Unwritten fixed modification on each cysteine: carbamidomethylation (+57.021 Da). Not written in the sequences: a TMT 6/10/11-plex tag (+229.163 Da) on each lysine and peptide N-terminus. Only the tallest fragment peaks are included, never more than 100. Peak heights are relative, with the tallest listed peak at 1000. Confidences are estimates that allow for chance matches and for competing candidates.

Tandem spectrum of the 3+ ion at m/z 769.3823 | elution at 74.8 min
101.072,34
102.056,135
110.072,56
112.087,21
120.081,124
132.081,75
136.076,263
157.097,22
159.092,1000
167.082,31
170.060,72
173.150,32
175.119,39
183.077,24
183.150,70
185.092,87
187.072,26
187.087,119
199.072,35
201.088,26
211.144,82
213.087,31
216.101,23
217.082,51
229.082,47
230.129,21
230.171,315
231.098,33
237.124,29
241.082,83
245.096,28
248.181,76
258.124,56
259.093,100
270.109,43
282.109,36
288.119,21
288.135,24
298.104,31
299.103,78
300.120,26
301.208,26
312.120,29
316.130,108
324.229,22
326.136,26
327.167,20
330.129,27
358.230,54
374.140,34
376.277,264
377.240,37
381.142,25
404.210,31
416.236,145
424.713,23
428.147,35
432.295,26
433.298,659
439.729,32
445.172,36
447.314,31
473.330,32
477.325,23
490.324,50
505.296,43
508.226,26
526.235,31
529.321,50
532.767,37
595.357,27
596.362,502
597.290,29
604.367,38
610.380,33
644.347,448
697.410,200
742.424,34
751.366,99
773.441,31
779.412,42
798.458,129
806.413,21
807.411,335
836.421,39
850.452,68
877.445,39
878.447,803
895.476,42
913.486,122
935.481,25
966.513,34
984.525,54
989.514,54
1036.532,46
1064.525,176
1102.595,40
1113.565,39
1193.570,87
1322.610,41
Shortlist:
- ADIDYAWEEADTTYGK (prob. 99%)
Modifications: only the fixed ones | Chemical formula: C98[13C]8H154N20[15N]2O35 | Precursor error: +4.1 ppm | Matched intensity: 74% | Cleavages seen: 15 of 15 | Neutral mass: 2305.125 Da
Assignments: {"immonium E": 102.056, "immonium Y": 136.076, "immonium W": 159.092, "EA-H2O internal": 183.077, "AD internal": 187.072, "DT-H2O internal": 199.072, "EA internal": 201.088, "DT internal": 217.082, "AW-CO internal": 230.129, "cleaved tag": 230.171, "EE-CO internal": 231.098, "EE-H2O internal": 241.082, "AW internal": 258.124, "EE internal": 259.093, "ADT-H2O internal": 270.109, "ADT internal": 288.119, "WE-CO internal": 288.135, "b1": 301.208, "EEA-H2O internal": 312.120, "WE internal": 316.130, "EEA internal": 330.129, "y1": 376.277, "b2": 416.236, "y2": 433.298, "WEE internal": 445.172, "b3": 529.321, "y3": 596.362, "b4": 644.347, "y4": 697.410, "a5": 779.412, "y5": 798.458, "b5": 807.411, "a6": 850.452, "b6": 878.447, "y6-H2O": 895.476, "y6": 913.486, "y7-H2O": 966.513, "y7": 984.525, "a7": 1036.532, "b7": 1064.525, "y8": 1113.565, "b8": 1193.570, "b9": 1322.610}

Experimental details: Proteins were proteolysed with trypsin. MS instrument: Q Exactive | fragmentation: HCD.